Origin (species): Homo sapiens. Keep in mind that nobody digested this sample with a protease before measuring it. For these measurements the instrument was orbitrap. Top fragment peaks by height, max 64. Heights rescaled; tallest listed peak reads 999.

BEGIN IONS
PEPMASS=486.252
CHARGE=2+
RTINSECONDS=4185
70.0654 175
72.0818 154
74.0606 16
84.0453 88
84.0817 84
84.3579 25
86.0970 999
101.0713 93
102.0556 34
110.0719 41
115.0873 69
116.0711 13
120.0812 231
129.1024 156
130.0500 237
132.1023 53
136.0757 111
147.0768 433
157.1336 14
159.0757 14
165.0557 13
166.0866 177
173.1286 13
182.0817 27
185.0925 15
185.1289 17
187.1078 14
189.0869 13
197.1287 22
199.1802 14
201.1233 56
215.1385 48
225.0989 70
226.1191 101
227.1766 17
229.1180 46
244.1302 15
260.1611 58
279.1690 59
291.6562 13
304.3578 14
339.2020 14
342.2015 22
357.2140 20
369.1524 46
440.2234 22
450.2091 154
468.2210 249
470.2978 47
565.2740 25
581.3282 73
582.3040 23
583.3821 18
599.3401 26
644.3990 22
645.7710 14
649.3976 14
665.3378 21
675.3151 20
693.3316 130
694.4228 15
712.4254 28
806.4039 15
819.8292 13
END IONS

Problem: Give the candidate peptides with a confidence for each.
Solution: {"SHGSVPQLF": "99%"}

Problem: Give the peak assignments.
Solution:
mz,ion
70.0654,immonium P
72.0818,immonium V
84.0453,immonium Q-NH3
86.0970,immonium L/I
101.0713,immonium Q
110.0719,immonium H
120.0812,immonium F
166.0866,y1+
187.1078,internal-SV
197.1287,internal-VP
225.0989,b2+
226.1191,internal-PQ
244.1302,internal-GSV
279.1690,y2+
339.2020,internal-PQL
369.1524,b4+
440.2234,a5+
450.2091,b5-H2O+
468.2210,b5+
565.2740,b6+
665.3378,a7+
693.3316,b7+